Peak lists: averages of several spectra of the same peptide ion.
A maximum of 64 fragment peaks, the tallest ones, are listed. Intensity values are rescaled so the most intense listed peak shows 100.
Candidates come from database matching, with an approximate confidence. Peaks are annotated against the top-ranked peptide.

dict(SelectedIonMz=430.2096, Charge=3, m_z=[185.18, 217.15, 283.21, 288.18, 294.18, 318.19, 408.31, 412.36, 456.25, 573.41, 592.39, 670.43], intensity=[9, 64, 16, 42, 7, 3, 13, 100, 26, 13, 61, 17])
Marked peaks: 288.18 b2 | 456.25 b4-NH3 | 408.31 y3-NH3 or y6++
Top hit: RMQGFPFYDK - low, 60%; else other - low, 40%

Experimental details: Sample: Zea mays. Peptides were fragmented with HCD. MS2 resolution: low (0.5 m/z tolerance).